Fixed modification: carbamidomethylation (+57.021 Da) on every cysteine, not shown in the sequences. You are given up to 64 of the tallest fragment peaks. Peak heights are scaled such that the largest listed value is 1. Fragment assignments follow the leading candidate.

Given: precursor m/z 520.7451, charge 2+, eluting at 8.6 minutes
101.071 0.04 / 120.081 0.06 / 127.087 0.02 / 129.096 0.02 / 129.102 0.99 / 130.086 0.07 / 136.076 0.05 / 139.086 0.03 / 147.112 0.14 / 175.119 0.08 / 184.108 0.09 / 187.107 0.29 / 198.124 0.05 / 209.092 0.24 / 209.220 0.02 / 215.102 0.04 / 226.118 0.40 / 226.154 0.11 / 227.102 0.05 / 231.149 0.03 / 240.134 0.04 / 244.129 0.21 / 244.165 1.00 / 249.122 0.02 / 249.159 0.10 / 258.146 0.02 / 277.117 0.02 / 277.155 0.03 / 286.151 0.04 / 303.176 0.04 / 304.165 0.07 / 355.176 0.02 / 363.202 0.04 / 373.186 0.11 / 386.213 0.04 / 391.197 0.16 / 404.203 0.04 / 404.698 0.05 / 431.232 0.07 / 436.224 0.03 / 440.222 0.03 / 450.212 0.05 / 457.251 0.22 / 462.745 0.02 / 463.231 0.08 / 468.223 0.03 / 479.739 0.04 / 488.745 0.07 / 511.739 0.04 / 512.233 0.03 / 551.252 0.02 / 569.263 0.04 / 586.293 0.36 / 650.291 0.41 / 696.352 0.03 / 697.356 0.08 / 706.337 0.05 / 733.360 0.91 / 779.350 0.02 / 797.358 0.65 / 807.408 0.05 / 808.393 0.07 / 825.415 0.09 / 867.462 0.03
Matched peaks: y6-CH4SO (733.360); y6 (797.358); y5 (650.291); b2-H2O (226.118); y5-CH4SO (586.293); y4-CH4SO (457.251); b2 (244.129); b3 (391.197); b3-H2O (373.186); y1 (175.119); y7 2+ (463.231); prec-CH4SO 2+ (488.745); y7-CH4SO 2+ (431.232); imm. F (120.081); b2-NH3 (227.102); y3 (450.212); a3 (363.202); y3-CH4SO (386.213); y2-NH3 (286.151); imm. Q (101.071); y2 (303.176); prec-H2O 2+ (511.739); prec-NH3 2+ (512.233); y6-H2O (779.350)
Suggested sequence: DKFEAM[Oxidation]QR (0.99)
Modified residues: oxidation on M6; Calculated monoisotopic mass: 1039.4757 Da; Precursor error: -0.0 ppm; Share of listed intensity explained: 50%; Cleavages seen: 6 of 7; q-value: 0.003; Source protein: Nexilin (NEXN, Q0ZGT2); Position in protein: 33-40; Protein's organism: Homo sapiens; Measured neutral mass: 1039.476 Da; Order taken from the database: E4-A5

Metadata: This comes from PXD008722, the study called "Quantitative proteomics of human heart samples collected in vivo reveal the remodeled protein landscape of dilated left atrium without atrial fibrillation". The sample is from Homo sapiens. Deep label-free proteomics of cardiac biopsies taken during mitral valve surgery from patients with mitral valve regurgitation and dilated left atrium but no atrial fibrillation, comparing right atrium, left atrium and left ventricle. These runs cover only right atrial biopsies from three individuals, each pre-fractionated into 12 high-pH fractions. The sample: material: right atrium biopsy; clinical group: mitral valve regurgitation; fraction: 3. The peptides result from digestion with trypsin. The measurements used Q Exactive as the mass spectrometer and HCD for fragmentation.